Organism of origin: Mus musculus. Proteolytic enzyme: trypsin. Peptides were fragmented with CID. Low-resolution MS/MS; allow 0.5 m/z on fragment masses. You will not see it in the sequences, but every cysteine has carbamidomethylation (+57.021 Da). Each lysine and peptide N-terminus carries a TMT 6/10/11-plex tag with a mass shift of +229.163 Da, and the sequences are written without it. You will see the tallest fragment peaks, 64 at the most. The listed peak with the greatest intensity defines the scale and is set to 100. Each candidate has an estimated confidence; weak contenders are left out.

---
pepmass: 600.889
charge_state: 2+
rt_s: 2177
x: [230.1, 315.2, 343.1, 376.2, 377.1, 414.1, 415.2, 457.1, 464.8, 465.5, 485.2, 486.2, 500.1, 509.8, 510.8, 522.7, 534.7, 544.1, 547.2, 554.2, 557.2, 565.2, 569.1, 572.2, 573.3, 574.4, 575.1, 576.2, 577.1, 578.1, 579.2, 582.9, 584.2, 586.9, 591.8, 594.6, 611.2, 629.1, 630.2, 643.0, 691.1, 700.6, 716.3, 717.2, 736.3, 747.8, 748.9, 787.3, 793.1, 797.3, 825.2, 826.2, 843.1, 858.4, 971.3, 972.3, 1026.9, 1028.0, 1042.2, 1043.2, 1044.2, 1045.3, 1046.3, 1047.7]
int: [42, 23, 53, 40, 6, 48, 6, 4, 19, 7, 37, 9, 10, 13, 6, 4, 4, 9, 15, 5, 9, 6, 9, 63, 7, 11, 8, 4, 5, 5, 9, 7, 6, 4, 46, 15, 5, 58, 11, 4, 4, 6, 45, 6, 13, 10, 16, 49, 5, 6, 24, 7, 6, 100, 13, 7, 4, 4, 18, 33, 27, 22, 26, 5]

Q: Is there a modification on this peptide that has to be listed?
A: None.

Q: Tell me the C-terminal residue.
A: Lysine [K].

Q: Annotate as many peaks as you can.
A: 376.2 is y1 +K | 716.3 is y5 | 787.3 is y6 +A | 858.4 is y7 +A | 343.1 is b1 +I | 414.1 is b2 +A | 485.2 is b3 +A | 797.3 is a7 | 315.2 is a1 or y4++ | 572.2 is y3 or b4 | 629.1 is y4 or b5 | 591.8 is prec-H2O++ | 377.1 is y1 M+1 | 415.2 is b2 M+1 | 486.2 is b3 M+1 | 717.2 is y5 M+1

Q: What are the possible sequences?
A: IAASGPVK [confident]

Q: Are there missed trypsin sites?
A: None present.

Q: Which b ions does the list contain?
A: b1, b2 and b3.